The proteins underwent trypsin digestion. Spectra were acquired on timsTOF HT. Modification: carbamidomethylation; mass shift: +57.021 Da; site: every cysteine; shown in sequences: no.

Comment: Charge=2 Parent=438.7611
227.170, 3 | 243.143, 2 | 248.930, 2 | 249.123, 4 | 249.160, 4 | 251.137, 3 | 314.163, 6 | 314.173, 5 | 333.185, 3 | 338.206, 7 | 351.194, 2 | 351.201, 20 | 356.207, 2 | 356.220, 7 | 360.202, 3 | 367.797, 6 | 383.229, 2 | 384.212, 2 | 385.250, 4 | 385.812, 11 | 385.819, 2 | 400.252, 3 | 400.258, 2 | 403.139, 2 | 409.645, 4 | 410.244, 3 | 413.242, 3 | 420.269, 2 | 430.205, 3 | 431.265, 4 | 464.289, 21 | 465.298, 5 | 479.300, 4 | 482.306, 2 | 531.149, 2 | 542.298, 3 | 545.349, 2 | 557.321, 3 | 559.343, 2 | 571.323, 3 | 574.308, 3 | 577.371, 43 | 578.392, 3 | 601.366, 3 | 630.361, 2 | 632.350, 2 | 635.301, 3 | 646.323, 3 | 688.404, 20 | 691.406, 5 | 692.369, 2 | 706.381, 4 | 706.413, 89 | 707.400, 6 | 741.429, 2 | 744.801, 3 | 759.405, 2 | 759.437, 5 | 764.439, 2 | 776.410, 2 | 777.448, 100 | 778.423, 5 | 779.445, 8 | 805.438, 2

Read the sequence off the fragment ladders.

Taking the precursor at m/z 438.7611 with its charge of 2+, we get a neutral mass of 875.508 Da.

Beginning at water plus a proton (19.018), read the y ions from the C-terminus:
y ion 351.201: +332.183 = residues not identified by this step
y ion 464.289: +113.088 = L/I
y ion 577.371: +113.082 = L/I
y ion 706.413: +129.042 = E
y ion 777.448: +71.035 = A
From: last y ion; to: whole peptide (MH+); difference: 99.07 = V

The steps fix VAELL[332.183 Da], where a mass stands for residues that they leave open. I and L are not distinguished.

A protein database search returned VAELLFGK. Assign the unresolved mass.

332.183 Da is FGK, whose residues add up to 332.185.
Total: 875.512 Da calculated, 875.508 Da from the precursor.

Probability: 0.99
Peak assignments: y7 (777.448), y6 (706.413), y5 (577.371), y4 (464.289), y6-H2O (688.404), y3 (351.201), internal ELL (356.220), internal ELL-H2O (338.206), y7-H2O (759.437), internal AEL (314.173), internal LLFG (431.265), b4 (413.242)